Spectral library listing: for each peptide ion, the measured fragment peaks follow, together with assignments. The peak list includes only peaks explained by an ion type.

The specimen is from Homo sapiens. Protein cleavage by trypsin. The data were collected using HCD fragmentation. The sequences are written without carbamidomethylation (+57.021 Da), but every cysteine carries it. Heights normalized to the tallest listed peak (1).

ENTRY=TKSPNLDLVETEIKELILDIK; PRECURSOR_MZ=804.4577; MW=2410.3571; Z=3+
129.10 1.000 y1-H2O
130.09 0.075 y1-NH3
147.11 0.160 y1
212.10 0.062 internal PN
212.14 0.125 b2-H2O
230.15 0.591 b2
260.20 0.440 y2
299.17 0.080 b3-H2O
317.18 0.338 b3
325.19 0.054 internal PNL
375.22 0.088 y3
440.22 0.084 internal PNLD
488.31 0.079 y4
553.30 0.056 internal PNLDL
601.39 0.060 y5
699.07 0.059 y18³⁺
714.48 0.046 y6
722.42 0.050 y12²⁺
798.46 0.057 parent-H2O³⁺
843.52 0.112 y7
886.01 0.078 y15²⁺
942.55 0.061 y16²⁺
962.53 0.045 b17²⁺
971.62 0.110 y8
999.58 0.049 y17²⁺
1048.10 0.415 y18²⁺
1076.59 0.081 b19²⁺
1082.61 0.064 y19-H2O²⁺
1084.71 0.055 y9
1091.62 0.425 y19²⁺
1314.79 0.076 y11
1443.83 0.104 y12
1542.91 0.057 y13
$$$$
Posterior probability: 99%